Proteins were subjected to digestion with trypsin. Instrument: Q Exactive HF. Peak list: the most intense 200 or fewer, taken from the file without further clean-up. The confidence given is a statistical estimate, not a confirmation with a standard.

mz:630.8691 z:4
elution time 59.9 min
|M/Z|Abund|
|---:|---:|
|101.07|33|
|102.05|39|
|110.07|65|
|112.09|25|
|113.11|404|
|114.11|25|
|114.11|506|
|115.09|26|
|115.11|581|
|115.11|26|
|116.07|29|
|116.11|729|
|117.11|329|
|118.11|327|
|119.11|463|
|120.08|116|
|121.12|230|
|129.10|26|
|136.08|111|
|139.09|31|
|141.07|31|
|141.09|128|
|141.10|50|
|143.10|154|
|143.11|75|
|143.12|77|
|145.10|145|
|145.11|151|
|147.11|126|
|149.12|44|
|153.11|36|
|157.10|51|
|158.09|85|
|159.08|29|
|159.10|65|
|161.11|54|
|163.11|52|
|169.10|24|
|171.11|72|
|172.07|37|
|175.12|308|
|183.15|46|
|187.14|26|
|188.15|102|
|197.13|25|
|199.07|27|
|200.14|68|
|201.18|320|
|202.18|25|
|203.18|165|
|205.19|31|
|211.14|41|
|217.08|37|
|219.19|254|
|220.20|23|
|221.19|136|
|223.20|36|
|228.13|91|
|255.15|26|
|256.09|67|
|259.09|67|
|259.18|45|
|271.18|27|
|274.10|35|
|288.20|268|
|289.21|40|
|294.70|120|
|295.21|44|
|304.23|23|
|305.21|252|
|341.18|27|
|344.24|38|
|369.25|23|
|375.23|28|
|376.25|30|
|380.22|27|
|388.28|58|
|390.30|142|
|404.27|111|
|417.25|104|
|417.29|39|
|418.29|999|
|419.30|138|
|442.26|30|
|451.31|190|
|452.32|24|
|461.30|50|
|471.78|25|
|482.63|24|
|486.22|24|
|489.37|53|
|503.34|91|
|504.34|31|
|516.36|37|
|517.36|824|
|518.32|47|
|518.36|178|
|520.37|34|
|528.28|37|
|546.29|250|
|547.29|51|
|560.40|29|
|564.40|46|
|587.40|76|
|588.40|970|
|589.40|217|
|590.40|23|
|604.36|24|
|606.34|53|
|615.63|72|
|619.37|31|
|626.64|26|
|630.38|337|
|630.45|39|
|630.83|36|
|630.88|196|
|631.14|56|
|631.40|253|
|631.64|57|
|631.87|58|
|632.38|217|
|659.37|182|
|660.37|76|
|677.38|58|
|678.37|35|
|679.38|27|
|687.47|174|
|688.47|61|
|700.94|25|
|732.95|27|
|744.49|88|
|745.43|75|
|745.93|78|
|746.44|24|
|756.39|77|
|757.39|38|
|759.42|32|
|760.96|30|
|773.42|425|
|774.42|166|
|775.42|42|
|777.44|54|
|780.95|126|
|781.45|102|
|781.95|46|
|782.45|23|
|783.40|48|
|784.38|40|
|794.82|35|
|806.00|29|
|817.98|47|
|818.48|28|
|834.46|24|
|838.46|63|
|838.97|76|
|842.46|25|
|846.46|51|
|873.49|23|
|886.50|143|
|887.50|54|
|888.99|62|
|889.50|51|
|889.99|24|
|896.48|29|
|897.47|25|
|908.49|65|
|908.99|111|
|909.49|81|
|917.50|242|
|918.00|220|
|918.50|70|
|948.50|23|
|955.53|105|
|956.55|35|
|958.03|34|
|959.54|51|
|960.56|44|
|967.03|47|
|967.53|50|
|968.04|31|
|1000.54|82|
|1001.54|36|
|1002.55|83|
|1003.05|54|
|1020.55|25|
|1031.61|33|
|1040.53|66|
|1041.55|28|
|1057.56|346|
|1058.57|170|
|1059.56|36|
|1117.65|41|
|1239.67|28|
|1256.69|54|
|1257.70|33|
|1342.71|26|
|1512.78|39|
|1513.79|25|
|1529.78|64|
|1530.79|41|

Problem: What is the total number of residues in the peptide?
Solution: Peptide length = 18 residues.

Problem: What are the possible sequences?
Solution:
1) [iTRAQ8plex]-IVAVGTDAK[iTRAQ8plex]GNINIEELR, probability 0.99

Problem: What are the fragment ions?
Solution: immonium E = 102.05; immonium R-17 = 112.09; reporter = 113.11; reporter = 114.11; reporter = 114.11; reporter = 115.11; reporter = 115.11; reporter = 116.11; reporter = 117.11; reporter = 118.11; reporter = 119.11; reporter = 121.12; internal VG-28 = 129.10; internal GT-18 = 141.07; internal VA-28 = 143.12; internal VG = 157.10; y1-17 = 158.09; internal GT = 159.08; internal VA = 171.11; internal GN = 172.07; y1 = 175.12; internal TD-18 = 199.07; internal NI-28 = 200.14; internal TD = 217.08; internal NI = 228.13; internal GTD-18 = 256.09; internal EE = 259.09; y2-17 = 271.18; internal GTD = 274.10; y2 = 288.20; y2 iso1 = 289.21; cleaved tag = 305.21; a1 = 390.30; y3 = 417.25; b1 = 418.29; b1 iso1 = 419.30; internal NIEE = 486.22; a2 = 489.37; internal AK[iTRAQ8plex] = 504.34; b2 = 517.36; b2 iso1 = 518.36; y4-18 = 528.28; y4 = 546.29; y4 iso1 = 547.29; a3 = 560.40; b3 = 588.40; b3 iso1 = 589.40; b3 iso2 = 590.40; internal DAK[iTRAQ8plex] = 619.37; y5 = 659.37; y5 iso1 = 660.37; b4 = 687.47; b4 iso1 = 688.47; b5 = 744.49; y10(2+) = 745.43; y10(2+) iso1 = 745.93; y10(2+) iso2 = 746.44; y6-17 = 756.39; y6-17 iso1 = 757.39; b10(2+) = 760.96; y6 = 773.42; y6 iso1 = 774.42; y6 iso2 = 775.42; y11(2+) = 780.95; y11(2+) iso1 = 781.45; y11(2+) iso2 = 781.95; y11(2+) iso3 = 782.45; b11(2+) = 817.98; b11(2+) iso1 = 818.48; y12(2+) = 838.46; y12(2+) iso1 = 838.97; y7 = 886.50; y7 iso1 = 887.50; y13(2+) = 888.99; y14-18(2+) = 908.49; y14-17(2+) = 908.99; y14-17(2+) iso1 = 909.49; y14(2+) = 917.50; y14(2+) iso1 = 918.00; y14(2+) iso2 = 918.50; y15-18(2+) = 958.03; b7 = 960.56; y15(2+) = 967.03; y15(2+) iso1 = 967.53; y8 = 1000.54; y8 iso1 = 1001.54; y16(2+) = 1002.55; y16(2+) iso1 = 1003.05; b8 = 1031.61; y9-17 = 1040.53; y9 = 1057.56; y9 iso1 = 1058.57; y9 iso2 = 1059.56

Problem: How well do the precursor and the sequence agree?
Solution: Referenced to the computed m/z of 630.8706, the error is -2.4 ppm.

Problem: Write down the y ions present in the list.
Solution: y1, y2, y3, y4, y5, y6, y7, y8, y9, y10, y11, y12, y13, y14, y15 and y16.

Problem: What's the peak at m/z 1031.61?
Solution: Assignment for m/z 1031.61: b8, i.e. the first 8 residues (IVAVGTDA), charge 1+.